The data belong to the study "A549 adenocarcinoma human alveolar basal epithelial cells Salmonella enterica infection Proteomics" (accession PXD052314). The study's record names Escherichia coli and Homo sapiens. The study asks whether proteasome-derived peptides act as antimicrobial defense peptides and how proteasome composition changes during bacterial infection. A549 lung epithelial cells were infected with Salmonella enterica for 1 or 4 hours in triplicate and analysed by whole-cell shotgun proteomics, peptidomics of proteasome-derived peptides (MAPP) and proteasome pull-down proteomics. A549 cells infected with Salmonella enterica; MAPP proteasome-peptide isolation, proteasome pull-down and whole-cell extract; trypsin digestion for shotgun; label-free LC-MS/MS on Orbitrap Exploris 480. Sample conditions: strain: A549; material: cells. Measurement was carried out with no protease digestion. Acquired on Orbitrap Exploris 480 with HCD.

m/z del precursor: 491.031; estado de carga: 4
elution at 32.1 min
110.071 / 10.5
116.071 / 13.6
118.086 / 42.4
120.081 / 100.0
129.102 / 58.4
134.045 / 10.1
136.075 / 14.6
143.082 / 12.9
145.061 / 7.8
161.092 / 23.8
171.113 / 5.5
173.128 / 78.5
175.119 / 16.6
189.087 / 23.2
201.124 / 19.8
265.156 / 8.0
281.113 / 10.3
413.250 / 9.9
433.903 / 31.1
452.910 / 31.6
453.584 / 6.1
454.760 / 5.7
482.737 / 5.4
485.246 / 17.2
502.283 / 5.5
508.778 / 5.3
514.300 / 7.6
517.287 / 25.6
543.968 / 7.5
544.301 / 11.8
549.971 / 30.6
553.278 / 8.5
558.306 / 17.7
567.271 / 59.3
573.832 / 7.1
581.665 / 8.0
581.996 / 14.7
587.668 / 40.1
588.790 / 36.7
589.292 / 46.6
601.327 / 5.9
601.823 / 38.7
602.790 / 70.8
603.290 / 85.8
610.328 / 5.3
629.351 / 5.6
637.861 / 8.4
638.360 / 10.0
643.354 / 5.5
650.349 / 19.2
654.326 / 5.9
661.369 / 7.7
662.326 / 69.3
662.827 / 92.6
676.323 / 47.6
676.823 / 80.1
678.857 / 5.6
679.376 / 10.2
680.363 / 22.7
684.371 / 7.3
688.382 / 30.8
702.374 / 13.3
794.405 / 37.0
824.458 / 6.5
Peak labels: y1 +R at 175.119; y8^2+ at 517.287; y9^2+ +I at 573.832; y10^2+ +Q at 637.861; y11^2+ +T at 688.382; y14^2+ +GSK at 824.458; y14^3+ at 549.971; y15^3+ +I at 587.668; b2 +SL at 201.124; b15^3+ at 544.301; y8-NH3^2+ at 508.778; y10-NH3^2+ at 629.351; y11-H2O^2+ at 679.376; a2 at 173.128; immonium Y at 136.075; y10^2+ isotope at 638.360
Potential peptides:
- SLIGSKTQIPTQRYGRR [secure]
PTMs: none
Theoretical neutral mass: 1960.0966 Da
Matched intensity: 20%
From protein: Proteasome subunit alpha type-1 (PSMA1, P25786)
Position in protein: 110-126
Taxon: Homo sapiens
Stretches of unproven order: S1-L2, G4-K6, P10-G15
Looks chimeric with: STNGKITFD (2+), giving y1 at 134.045; b2 at 189.087; y2 at 281.113; b6 at 601.327; y6 at 680.363; b7 at 702.374; y7 at 794.405